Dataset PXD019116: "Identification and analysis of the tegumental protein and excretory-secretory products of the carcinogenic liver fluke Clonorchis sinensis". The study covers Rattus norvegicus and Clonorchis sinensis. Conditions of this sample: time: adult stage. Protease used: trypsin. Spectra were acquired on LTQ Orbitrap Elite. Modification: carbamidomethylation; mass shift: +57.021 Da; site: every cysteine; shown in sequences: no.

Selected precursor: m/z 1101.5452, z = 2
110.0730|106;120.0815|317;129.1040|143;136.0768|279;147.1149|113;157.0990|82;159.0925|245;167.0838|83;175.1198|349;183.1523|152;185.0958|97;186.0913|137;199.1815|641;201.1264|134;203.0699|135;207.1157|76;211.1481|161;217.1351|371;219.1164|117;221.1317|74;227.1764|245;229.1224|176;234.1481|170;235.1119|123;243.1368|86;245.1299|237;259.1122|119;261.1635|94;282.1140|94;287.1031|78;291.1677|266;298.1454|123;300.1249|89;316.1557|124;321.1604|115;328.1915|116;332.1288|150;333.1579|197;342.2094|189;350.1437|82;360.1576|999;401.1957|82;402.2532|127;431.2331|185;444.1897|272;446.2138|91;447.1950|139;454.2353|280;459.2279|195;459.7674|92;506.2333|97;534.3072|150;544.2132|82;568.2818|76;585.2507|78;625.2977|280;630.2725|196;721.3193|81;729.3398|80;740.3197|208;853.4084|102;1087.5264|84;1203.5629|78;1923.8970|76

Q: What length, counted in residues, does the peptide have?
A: Its length is 20 residues.

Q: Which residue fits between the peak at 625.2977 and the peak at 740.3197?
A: The spacing comes out at 115.0220. That corresponds to aspartate (D), residue mass 115.0269.

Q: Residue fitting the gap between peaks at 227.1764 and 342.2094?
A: Delta = 115.0330; match: aspartate (D) (residue mass 115.0269).

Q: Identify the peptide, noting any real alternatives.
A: IIDSPFDVLDSFIDGNYGSK
Confidence in the match: almost certain, 99%

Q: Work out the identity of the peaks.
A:
120.0815 → imm. F
129.1040 → y1-H2O
136.0768 → imm. Y
147.1149 → y1
199.1815 → a2
227.1764 → b2
234.1481 → y2
287.1031 → internal DGN
291.1677 → y3
316.1557 → internal IDS
328.1915 → internal DVL
342.2094 → b3
360.1576 → internal PFD
447.1950 → internal DSPF
454.2353 → y4
459.2279 → internal PFDV
568.2818 → y5
625.2977 → y6
740.3197 → y7
853.4084 → y8
1087.5264 → y10

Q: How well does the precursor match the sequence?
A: We calculate m/z 1101.5337, so the error is +10.4 ppm.

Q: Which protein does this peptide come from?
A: Complex I-15 kDa (CSKR_111198, A0A8T1M9J2, Clonorchis sinensis), residues 28 to 47.

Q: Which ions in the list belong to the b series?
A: b2 and b3.

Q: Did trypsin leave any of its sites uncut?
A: The peptide contains none.